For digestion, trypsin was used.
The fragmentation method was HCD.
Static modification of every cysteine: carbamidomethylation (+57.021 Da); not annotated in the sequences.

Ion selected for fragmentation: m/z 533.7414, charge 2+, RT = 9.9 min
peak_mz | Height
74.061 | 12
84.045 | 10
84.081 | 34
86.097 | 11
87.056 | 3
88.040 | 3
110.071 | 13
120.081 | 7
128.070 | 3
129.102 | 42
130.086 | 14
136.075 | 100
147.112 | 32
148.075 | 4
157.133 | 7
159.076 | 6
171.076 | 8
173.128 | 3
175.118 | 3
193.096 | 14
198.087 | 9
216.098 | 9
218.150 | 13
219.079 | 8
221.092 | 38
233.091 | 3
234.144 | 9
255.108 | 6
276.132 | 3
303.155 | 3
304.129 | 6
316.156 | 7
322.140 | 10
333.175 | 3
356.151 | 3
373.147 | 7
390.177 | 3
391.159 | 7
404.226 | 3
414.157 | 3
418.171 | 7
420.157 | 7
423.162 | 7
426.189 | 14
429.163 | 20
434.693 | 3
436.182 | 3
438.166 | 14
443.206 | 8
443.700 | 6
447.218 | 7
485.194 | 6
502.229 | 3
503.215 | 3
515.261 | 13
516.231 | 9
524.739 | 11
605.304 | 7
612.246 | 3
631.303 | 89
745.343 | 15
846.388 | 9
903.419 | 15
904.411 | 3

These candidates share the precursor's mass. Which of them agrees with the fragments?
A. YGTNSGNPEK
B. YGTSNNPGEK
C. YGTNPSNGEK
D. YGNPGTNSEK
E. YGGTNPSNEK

Answer: C, YGTNPSNGEK. b and y ions matched in the spectrum: 9 for A, 7 for B, 11 for C, 4 for D and 4 for E.

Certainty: near certain, 99%
Assignments: 74.061 [imm T] | 84.045 [imm E-H2O] | 84.081 [imm K-NH3] | 87.056 [imm N] | 129.102 [y(1)-H2O] | 130.086 [y(1)-NH3] | 136.075 [imm Y] | 147.112 [y(1)] | 159.076 [GT internal] | 193.096 [a(2)] | 198.087 [TN-H2O internal] | 216.098 [TN internal] | 221.092 [b(2)] | 304.129 [b(3)-H2O] | 316.156 [y(6)^2] | 322.140 [b(3)] | 333.175 [y(3)] | 418.171 [b(4)-H2O] | 436.182 [b(4)] | 443.206 [y(9)-H2O^2] | 443.700 [y(9)-NH3^2] | 447.218 [y(4)] | 485.194 [PSNGE internal] | 524.739 [p-H2O^2] | 631.303 [y(6)] | 745.343 [y(7)] | 846.388 [y(8)] | 903.419 [y(9)]